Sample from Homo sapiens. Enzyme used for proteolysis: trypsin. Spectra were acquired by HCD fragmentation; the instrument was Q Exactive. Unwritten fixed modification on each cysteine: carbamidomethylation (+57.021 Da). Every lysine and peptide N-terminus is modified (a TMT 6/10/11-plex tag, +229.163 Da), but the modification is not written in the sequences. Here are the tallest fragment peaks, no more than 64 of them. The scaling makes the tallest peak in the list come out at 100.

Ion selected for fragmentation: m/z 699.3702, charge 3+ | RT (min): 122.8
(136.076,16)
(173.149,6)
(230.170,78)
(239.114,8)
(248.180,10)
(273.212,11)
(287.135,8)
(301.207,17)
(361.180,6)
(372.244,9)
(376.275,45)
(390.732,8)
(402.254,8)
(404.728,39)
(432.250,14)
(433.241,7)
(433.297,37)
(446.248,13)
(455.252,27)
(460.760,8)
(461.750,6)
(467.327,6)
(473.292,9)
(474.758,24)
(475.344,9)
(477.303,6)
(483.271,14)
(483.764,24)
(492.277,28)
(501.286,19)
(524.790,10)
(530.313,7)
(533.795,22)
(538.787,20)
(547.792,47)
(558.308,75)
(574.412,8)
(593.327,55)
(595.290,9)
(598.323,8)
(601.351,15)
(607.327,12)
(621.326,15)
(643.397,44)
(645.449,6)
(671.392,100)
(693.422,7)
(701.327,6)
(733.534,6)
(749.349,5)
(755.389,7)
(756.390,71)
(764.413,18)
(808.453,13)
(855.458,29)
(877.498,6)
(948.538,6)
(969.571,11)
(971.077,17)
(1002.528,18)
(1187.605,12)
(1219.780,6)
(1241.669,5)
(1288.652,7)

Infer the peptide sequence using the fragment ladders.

For the precursor at m/z 699.3702 in charge state 3+, the neutral mass is 2095.089 Da.

The y ions, taken from the C-terminus, build up from water plus a proton (19.018):
y1 376.275: +357.257 = K(+229.16)
y2 433.297: +57.022 = G
y3 593.327: +160.030 = C(+57.02)
y4 756.390: +163.063 = Y
y5 855.458: +99.068 = V
y6 1002.528: +147.070 = F
y8 1187.605: +185.077 = a gap consistent with A + N, or G + Q
y9 1288.652: +101.047 = T
Going from the last y ion to the whole peptide (MH+): 807.44 = a gap of unknown composition

b ladder (N-terminus first), start = proton (1.007):
b1 301.207: +300.200 = A with the terminal +229.16
b2 372.244: +71.037 = A
b3 501.286: +129.042 = E
b4 558.308: +57.022 = G
b5 671.392: +113.084 = L/I
b6 808.453: +137.061 = H

Together the steps give AAEGLHT(185.077 Da)FVYCGK, with each open stretch written as its mass. Each L may be isoleucine.

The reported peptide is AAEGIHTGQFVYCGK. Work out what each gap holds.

The gap of 185.077 is GQ, calculated 185.080.
The whole peptide comes to 2095.093 Da, against 2095.089 measured.

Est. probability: 0.99
Assignments: 376.28: y(1), 433.30: y(2), 593.33: y(3), 756.39: y(4), 855.46: y(5), 1002.53: y(6), 1187.61: y(8), 1288.65: y(9), 301.21: b(1), 372.24: b(2), 501.29: b(3), 558.31: b(4), 671.39: b(5), 808.45: b(6), 404.73: b(6)++, 455.25: b(7)++, 483.76: b(8)++, 547.79: b(9)++, 621.33: b(10)++, 483.27: b(3)-H2O, 446.25: b(7)-H2O++, 474.76: b(8)-H2O++, 538.79: b(9)-H2O++, 273.21: a(1), 473.29: a(3), 530.31: a(4), 643.40: a(5), 239.11: internal HT, 287.14: internal TGQ, 136.08: Y immonium, 230.17: whole tag